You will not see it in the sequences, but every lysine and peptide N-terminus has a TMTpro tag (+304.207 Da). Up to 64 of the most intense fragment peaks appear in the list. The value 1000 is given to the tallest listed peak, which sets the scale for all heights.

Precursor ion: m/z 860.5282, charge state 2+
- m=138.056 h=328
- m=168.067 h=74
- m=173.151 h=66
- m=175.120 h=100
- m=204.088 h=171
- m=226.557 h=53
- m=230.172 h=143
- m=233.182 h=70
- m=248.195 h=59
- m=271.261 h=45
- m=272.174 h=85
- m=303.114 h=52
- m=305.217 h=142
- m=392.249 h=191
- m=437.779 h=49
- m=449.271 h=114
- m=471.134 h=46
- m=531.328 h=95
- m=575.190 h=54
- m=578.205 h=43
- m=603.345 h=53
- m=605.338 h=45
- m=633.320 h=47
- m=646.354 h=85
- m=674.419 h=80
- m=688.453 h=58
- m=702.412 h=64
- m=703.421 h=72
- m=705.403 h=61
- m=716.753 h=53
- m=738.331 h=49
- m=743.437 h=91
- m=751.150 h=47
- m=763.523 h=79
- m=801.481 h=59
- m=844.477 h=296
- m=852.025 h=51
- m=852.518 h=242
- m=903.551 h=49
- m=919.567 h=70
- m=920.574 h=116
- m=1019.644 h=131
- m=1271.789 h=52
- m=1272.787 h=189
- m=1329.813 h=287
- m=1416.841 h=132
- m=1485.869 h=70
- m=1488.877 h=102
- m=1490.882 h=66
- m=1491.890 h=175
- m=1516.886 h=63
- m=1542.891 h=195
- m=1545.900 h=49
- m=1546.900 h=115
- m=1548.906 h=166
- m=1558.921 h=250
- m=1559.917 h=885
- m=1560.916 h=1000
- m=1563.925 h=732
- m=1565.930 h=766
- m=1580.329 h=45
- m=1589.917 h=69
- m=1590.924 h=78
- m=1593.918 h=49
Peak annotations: 175.120: y1 +R, 272.174: y2 +P, 919.567: y5 +NTK, 1271.789: y9, 392.249: b1 +S, 449.271: b2 +G, 603.345: b4 +PG, 702.412: b5 +V, 801.481: b6 +V, 674.419: a5, 852.025: precursor-NH3 2+, 305.217: intact tag
First choice: SGPGVVNTKPR (90%)
PTMs: only the fixed ones; Elemental formula: C63[13C]14H132N18[15N]4O21; Precursor error: +7.6 ppm; Backbone bonds with an ion: 7 of 10; Protein: Microtubule-associated protein 1S (Map1s, Q8C052); Neutral mass: 1719.042 Da

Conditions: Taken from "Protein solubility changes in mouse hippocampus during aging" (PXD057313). The sample was obtained from Mus musculus. The sample: run type: fraction series; material: hippocampus; fraction: 1. The digest was prepared with trypsin. How were the spectra acquired? On Orbitrap Exploris 480, using HCD.